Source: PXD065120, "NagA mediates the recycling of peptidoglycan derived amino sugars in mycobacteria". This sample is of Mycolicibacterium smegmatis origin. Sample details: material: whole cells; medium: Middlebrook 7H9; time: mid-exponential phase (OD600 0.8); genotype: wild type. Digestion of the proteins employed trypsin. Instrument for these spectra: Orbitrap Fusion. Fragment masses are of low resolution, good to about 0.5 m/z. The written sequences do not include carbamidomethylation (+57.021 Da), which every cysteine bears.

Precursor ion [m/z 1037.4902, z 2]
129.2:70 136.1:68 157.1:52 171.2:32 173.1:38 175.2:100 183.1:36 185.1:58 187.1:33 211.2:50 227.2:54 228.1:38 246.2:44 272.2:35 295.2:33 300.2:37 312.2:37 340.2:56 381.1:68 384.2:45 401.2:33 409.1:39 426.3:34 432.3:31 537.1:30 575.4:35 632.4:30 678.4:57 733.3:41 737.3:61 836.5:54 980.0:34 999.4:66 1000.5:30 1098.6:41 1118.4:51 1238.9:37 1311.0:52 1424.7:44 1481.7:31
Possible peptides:
#1 TSGYLAGPNDVYVSMNMVR - confident
Bond coverage: 9 of 18; Protein: Transcription termination factor Rho (rho, I7G6F1); Order not shown by the fragments: T1-G3, L5-A6, P8-D10, S14-V18
Ions assigned:
136.1 Y immonium
157.1 y1-H2O
171.2 b2-H2O
175.2 y1
246.2 b3
381.1 a4
409.1 b4
575.4 b6-H2O
632.4 y5-H2O or b7-H2O
737.3 y6
836.5 y7
999.4 y8
1000.5 y8+i
1098.6 y9
1424.7 y12
1481.7 y13